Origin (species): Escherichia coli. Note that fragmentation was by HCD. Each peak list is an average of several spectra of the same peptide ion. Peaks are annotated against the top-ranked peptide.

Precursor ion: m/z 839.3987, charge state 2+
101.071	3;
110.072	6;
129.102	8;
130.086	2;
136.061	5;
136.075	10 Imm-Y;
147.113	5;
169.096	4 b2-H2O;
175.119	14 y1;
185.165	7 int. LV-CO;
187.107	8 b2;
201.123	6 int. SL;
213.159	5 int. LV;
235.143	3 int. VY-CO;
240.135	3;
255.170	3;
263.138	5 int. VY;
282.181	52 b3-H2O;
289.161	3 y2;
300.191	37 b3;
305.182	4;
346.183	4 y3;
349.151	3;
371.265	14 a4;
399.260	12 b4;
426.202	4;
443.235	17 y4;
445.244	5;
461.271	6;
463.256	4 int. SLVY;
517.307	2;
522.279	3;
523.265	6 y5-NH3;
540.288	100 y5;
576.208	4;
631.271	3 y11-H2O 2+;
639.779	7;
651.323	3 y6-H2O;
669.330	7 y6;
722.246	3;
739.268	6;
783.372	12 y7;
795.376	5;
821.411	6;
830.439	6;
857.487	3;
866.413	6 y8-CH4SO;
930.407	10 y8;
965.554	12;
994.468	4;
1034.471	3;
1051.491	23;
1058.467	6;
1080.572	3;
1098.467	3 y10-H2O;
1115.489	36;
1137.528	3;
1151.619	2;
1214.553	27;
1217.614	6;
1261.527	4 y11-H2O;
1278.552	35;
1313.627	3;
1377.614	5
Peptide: VSLVYGQ[Deamidated]M[Oxidation]NEPPGNR
Confidence: 60%
Also possible: VSLVYGQM[Oxidation]N[Deamidated]EPPGNR, 35%
Species: Escherichia coli